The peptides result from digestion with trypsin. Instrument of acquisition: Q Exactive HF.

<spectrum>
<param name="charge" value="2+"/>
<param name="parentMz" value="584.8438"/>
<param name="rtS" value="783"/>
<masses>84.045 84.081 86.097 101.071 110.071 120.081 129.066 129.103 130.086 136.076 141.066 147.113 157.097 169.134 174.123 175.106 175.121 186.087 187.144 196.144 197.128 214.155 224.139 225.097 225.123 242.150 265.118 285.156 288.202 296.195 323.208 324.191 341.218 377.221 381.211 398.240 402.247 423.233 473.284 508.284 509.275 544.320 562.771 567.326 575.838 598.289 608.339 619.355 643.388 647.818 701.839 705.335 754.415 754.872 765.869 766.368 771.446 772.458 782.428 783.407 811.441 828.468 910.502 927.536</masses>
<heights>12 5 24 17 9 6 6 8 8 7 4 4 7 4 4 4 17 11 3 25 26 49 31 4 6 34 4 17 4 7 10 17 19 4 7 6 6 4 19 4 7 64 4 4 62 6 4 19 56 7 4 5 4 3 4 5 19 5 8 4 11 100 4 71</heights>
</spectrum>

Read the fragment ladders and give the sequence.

A neutral mass of 1167.673 Da follows from the precursor at m/z 584.8438 with charge 2+.

y ions read from the C-terminal end; the starting point is water plus a proton (19.018):
y1 175.121: +156.103 = R
y2 288.202: +113.081 = L/I
y3 402.247: +114.045 = N
y4 473.284: +71.037 = A
y5 544.320: +71.036 = A
y6 643.388: +99.068 = V
y7 771.446: +128.058 = Q
y8 828.468: +57.022 = G
y9 927.536: +99.068 = V
Step from the last y ion to MH+: 241.14 = a mass that would fit L/I + Q

b series (read from the N-terminus; start 1.007, a proton):
b2 242.150: +241.143 = a mass that would fit L/I + Q
b3 341.218: +99.068 = V
b4 398.240: +57.022 = G

Combined: (241.143 Da)VGQVAANLR. These steps give only the mass of each gap. L stands for leucine or isoleucine, which have the same mass.

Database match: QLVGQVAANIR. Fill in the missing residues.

241.143 = QL (calculated 241.143)
Its calculated mass is 1167.672 Da, and the precursor gives 1167.673.

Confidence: 99%
Assigned peaks: 828.468 -> y8, 927.536 -> y9, 544.320 -> y5, 575.838 -> precursor-H2O 2+, 643.388 -> y6, 214.155 -> a2, 242.150 -> b2, 224.139 -> b2-H2O, 86.097 -> L/I immonium, 341.218 -> b3, 473.284 -> y4, 771.446 -> y7, 324.191 -> b3-NH3, 285.156 -> int. VGQ, 175.121 -> y1, 101.071 -> a1, 84.045 -> Q-NH3 immonium, 811.441 -> y8-NH3, 186.087 -> int. GQ, 323.208 -> b3-H2O, 129.103 -> int. VG-CO, 157.097 -> int. VG, 381.211 -> b4-NH3, 509.275 -> b5-NH3, 402.247 -> y3, 225.123 -> b2-NH3, 398.240 -> b4, 508.284 -> b5-H2O, 754.415 -> y7-NH3, 608.339 -> b6-NH3, 288.202 -> y2, 910.502 -> y9-NH3